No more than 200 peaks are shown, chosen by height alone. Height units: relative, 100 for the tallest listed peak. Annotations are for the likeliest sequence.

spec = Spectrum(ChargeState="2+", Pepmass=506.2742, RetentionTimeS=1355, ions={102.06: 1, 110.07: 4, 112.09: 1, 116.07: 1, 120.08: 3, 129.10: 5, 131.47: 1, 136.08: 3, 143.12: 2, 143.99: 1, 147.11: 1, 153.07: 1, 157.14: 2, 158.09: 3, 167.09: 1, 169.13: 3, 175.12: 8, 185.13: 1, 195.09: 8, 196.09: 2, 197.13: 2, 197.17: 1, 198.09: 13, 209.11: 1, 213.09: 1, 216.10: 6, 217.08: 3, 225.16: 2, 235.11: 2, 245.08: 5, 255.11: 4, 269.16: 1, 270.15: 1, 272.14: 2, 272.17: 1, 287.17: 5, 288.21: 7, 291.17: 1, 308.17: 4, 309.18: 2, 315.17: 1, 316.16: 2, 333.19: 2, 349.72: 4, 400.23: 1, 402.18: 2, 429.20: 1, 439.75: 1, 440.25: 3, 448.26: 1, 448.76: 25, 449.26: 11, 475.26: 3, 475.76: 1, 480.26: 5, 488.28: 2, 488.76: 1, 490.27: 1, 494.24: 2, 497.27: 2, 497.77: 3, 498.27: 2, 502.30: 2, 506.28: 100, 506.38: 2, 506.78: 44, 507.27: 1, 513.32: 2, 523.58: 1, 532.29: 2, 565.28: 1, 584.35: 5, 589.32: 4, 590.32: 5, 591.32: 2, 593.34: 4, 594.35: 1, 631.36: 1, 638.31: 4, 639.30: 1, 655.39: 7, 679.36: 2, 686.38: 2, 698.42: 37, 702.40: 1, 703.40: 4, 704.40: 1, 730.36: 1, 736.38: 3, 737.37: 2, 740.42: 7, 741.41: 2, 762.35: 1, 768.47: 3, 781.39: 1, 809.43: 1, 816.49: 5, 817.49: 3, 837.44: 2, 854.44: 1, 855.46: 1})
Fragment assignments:
imm(R-NH3) 112.09
imm(F) 120.08
y1-NH3 158.09
y1 175.12
b2-NH3 255.11
b2 272.14
y3-NH3 316.16
y3 333.19
b3-NH3 402.18
y7-H2O²⁺ 439.75
y7-NH3²⁺ 440.25
y7²⁺ 448.76
y7²⁺+i 449.26
y4 480.26
precursor-H2O²⁺ 497.27
precursor-NH3²⁺ 497.77
precursor-NH3²⁺+i 498.27
precursor²⁺ 506.28
precursor²⁺+i 506.78
b4 532.29
y5 593.34
b5 679.36
b6 736.38
y6 740.42
a7 809.43
b7 837.44
Rank 1: DRFLFGTR (99%)
Matched intensity: 52% | Protein match: Glycosyltransferase (C3Y92_01685, A0A4P6HXN2) | Residues: 489-496 | Stretches of unproven order: none
Probable co-eluting peptide: GSAVPVVDLR (2+), giving b3 216.10, y2 288.21, b4 315.17, y4 502.30, y6 698.42

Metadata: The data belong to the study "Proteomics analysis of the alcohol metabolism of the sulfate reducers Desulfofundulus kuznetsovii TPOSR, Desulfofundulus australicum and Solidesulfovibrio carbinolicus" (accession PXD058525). Experimental condition: material: cells; genotype: wild type; treatment: electron donor: ethanol; dose: 20 mM; medium: sulfate basal medium with cobalt and vitamin B12; time: mid-exponential phase. Protease: trypsin. The mass spectrometer used was Orbitrap Exploris 480, with HCD as the fragmentation method.